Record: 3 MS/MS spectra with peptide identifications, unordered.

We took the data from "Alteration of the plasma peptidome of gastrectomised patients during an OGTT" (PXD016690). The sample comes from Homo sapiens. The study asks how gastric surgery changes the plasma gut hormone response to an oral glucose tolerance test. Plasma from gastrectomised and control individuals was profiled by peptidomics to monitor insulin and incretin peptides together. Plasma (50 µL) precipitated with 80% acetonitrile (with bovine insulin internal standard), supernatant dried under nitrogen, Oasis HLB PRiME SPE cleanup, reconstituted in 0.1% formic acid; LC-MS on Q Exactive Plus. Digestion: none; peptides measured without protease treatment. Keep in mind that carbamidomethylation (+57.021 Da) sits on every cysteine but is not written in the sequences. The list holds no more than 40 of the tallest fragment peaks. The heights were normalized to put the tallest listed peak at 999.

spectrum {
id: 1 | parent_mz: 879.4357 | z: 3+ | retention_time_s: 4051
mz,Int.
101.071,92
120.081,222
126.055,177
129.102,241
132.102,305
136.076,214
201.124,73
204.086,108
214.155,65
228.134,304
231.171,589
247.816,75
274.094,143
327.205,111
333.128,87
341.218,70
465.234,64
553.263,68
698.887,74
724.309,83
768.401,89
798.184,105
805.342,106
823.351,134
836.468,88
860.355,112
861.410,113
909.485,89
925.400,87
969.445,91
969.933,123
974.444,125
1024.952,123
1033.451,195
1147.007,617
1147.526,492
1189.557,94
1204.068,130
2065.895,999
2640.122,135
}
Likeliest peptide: ESPKEHDPFTYDYQSLQIGGLVI (90%)
Calculated monoisotopic mass: 2635.2806 Da; Share of listed intensity explained: 60%; Cleavages seen: 7 of 22; Neutral mass: 2635.285 Da
Marked peaks: 101.071 imm Q, 120.081 imm F, 132.102 y1, 136.076 imm Y, 201.124 internal-SL, 228.134 internal-IGG, 231.171 y2, 341.218 internal-IGGL, 553.263 b5-H2O, 805.342 b13++, 823.351 b7, 860.355 b14-H2O++, 969.445 b16++, 1024.952 b17-NH3++, 1033.451 b17++, 1147.007 b20++, 2065.895 b17

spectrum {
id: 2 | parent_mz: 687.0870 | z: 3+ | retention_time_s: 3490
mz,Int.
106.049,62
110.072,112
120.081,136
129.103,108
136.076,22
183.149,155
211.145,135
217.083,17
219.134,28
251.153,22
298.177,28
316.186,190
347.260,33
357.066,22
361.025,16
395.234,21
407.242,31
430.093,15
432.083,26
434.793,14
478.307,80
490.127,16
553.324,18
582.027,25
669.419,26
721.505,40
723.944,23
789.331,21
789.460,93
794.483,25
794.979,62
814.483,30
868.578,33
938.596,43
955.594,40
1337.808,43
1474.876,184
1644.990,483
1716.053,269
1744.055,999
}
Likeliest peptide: KPRLLLFSPSVVHLGVPLS (99%)
Calculated monoisotopic mass: 2058.2354 Da; Share of listed intensity explained: 85%; Cleavages seen: 10 of 18; Neutral mass: 2058.239 Da
Marked peaks: 106.049 y1, 110.072 imm H, 120.081 imm F, 183.149 internal-PL-CO, 211.145 internal-PL, 219.134 y2, 298.177 y3-H2O, 316.186 y3, 407.242 internal-VHLG, 434.793 b7++, 478.307 b8++, 669.419 b12++, 721.505 b6, 794.483 b14++, 814.483 b15-NH3++, 868.578 b7, 938.596 b8-NH3, 955.594 b8, 1337.808 b12, 1474.876 b13, 1644.990 b15, 1716.053 a16, 1744.055 b16

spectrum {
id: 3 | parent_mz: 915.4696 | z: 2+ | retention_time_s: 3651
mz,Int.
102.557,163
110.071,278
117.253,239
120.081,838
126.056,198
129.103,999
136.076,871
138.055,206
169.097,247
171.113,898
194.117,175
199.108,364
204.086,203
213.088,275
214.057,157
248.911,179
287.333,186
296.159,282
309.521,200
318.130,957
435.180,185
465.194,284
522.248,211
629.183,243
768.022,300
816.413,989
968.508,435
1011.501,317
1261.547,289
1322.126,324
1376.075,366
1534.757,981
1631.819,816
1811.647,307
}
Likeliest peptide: TPPPPAYESIIKAFPDS (90%)
Calculated monoisotopic mass: 1828.9247 Da; Share of listed intensity explained: 54%; Cleavages seen: 4 of 16; Neutral mass: 1828.925 Da
Marked peaks: 120.081 imm F, 136.076 imm Y, 169.097 internal-PA, 171.113 a2, 199.108 b2, 296.159 b3, 318.130 y3, 465.194 y4, 816.413 y15++, 1534.757 y14, 1631.819 y15